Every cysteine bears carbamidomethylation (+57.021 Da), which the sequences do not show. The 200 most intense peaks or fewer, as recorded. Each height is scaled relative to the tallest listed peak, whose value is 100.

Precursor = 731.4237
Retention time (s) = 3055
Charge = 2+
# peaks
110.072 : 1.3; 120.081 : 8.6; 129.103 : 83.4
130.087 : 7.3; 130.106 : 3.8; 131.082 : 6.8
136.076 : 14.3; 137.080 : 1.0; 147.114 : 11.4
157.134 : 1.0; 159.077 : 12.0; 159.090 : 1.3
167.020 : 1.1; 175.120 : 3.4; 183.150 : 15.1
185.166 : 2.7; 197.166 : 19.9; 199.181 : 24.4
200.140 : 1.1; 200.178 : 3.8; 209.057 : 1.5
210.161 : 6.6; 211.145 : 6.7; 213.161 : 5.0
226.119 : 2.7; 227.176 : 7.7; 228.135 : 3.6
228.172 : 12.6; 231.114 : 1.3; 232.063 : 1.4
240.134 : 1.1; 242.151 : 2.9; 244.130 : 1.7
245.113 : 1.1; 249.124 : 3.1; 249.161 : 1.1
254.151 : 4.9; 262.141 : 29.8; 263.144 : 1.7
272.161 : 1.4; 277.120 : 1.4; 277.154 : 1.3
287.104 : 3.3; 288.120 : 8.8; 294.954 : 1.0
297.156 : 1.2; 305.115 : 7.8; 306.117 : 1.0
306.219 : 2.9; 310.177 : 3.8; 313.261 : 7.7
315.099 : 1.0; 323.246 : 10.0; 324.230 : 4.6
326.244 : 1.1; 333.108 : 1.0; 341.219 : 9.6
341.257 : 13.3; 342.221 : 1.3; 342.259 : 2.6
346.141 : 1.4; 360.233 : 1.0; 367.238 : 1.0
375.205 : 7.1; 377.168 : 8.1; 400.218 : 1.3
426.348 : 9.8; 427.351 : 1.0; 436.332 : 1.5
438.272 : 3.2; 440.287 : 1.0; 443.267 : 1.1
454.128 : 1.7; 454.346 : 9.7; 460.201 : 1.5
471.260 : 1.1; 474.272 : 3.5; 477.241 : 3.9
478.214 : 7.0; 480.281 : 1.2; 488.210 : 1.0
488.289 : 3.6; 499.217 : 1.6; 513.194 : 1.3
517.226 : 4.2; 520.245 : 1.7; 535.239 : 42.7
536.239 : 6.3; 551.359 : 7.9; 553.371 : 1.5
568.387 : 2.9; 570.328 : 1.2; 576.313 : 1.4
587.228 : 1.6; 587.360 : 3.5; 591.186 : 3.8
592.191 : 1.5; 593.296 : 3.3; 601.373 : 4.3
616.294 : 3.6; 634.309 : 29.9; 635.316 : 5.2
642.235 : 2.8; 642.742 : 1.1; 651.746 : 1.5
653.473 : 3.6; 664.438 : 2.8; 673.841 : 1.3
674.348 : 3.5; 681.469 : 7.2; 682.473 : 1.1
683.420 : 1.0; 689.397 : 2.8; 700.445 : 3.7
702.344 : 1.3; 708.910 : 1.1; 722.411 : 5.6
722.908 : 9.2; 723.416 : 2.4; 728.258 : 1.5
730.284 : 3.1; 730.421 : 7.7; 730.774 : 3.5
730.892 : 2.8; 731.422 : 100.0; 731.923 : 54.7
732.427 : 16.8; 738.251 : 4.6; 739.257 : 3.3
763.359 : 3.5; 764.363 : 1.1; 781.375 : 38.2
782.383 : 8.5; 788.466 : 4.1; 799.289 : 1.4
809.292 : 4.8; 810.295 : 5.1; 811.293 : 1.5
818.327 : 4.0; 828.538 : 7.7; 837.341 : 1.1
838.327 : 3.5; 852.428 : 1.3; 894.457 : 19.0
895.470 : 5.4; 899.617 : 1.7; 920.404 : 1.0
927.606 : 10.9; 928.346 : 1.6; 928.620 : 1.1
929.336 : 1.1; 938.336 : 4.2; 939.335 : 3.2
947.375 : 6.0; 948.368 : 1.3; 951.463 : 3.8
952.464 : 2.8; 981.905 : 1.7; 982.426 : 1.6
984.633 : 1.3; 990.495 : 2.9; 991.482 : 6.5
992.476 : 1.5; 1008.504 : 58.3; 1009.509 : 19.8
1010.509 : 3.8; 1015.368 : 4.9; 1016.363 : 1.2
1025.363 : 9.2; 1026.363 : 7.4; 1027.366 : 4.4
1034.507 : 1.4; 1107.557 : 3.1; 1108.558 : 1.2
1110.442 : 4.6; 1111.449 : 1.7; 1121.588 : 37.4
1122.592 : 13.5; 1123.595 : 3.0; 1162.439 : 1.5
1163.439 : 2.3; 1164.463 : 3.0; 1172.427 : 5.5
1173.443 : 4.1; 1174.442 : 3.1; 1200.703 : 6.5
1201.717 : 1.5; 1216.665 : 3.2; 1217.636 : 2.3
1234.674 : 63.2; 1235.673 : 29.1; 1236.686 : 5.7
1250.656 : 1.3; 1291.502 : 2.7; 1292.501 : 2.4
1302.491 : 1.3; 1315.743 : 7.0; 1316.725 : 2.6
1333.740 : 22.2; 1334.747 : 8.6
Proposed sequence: KVLINLFVGTDDK
Estimated confidence: firm, 99%
Modifications: none
Molecular formula: C67H112N16O20
Explained intensity: 74%
Bond coverage: 12 of 12
Protein match: Neprilysin (MME, P08473)
Protein positions: 198-210
Precursor neutral mass: 1460.833 Da
Order not fixed by the main ion series: none
Peaks accounted for:
ion	m/z
y1	147.114
y2	262.141
y3	377.168
y4	478.214
y5	535.239
y6	634.309
y7	781.375
y8	894.457
y9	1008.504
y10	1121.588
y11	1234.674
y12	1333.740
b2	228.172
b3	341.257
b5	568.387
b6	681.469
b7	828.538
b8	927.606
b9	984.633
b11	1200.703
b12	1315.743
y1-18	129.103
y1-17	130.087
y2-18	244.130
y2-17	245.113
y4-18	460.201
y5-18	517.226
y6-18	616.294
y7-18	763.359
y9-18	990.495
y9-17	991.482
y11-18	1216.665
y11-17	1217.636
y12-17	1316.725
b2-18	210.161
b2-17	211.145
b3-18	323.246
b3-17	324.230
b4-18	436.332
b5-17	551.359
b6-17	664.438
a2	200.178
a3	313.261
a6	653.473
a8	899.617
precursor-18^2	722.411
precursor-17^2	722.908
precursor^2	731.422
internal GT-28	131.082
internal GT	159.077
internal VL-28	185.166
internal LI-28	199.181
internal IN-28	200.140
internal VL	213.161
internal LI	227.176
internal IN	228.135
internal VLI	326.244
internal LIN	341.219
internal NLF	375.205
internal VLIN	440.287
internal NLFV	474.272
internal INLF	488.289
imm F	120.081
y1-18 13C	130.106
y2 13C	263.144
internal LIN 13C	342.221
b3 13C	342.259
y5 13C	536.239
y6 13C	635.316
b6 13C	682.473
precursor-17^2 13C	723.416
precursor^2 13C	731.923
precursor^2 13C2	732.427
y7-18 13C	764.363
y7 13C	782.383
y9 13C	1009.509
y9 13C2	1010.509
y10 13C	1122.592
y10 13C2	1123.595
b11 13C	1201.717
y11 13C	1235.673
y11 13C2	1236.686
y12 13C	1334.747

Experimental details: Derived from Homo sapiens. Digestion enzyme: trypsin. Precursors were fragmented using HCD.